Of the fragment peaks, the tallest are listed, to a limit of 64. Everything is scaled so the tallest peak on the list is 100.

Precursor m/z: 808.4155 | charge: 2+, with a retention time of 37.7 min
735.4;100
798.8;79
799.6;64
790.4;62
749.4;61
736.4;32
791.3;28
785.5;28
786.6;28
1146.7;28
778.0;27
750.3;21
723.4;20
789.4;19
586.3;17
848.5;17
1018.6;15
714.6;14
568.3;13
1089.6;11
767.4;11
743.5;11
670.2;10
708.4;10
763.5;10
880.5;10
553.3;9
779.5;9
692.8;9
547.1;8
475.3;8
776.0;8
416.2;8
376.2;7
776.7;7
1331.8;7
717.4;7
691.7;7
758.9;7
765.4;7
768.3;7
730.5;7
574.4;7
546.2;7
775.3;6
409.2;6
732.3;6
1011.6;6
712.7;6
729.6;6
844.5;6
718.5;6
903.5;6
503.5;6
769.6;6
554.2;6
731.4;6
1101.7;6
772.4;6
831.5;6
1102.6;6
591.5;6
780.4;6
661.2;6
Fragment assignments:
* 376.2 = y4+
* 475.3 = y5+
* 574.4 = y6+
* 714.6 = y15-H2O++
* 723.4 = y15++
* 785.5 = y8-NH3+
* 903.5 = y9+
* 1018.6 = y10+
* 1089.6 = y11+
* 1146.7 = y12+
* 1331.8 = y14+
Assignment: AVNGQGADTDIVVASAK, probability 90%
Precursor mass error: -3.0 ppm; Share of listed intensity explained: 15%; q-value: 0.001; Neutral mass: 1614.816 Da; Order not fixed by the main ion series: A1-V2, G4-Q5, T9-I11, A14-K17

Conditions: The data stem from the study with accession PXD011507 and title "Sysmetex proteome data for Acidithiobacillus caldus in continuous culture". Species: Acidithiobacillus caldus. Reference proteome of the acidophilic sulfur-oxidising bacterium Acidithiobacillus caldus grown axenically in continuous culture, part of a biomining project studying planktonic and biofilm cells of single and mixed acidophile cultures on chalcopyrite. The sample: strain: DSM 8584; genome: GCF_000175575.2; setting: axenic continuous culture, 38 °C; medium: Mackintosh basal salt medium with 5 mM potassium tetrathionate, pH 2.0. The proteins were cleaved with trypsin. How were the spectra acquired? On LTQ Orbitrap Elite, using CID. The fragment scans are low resolution (about ±0.5 m/z).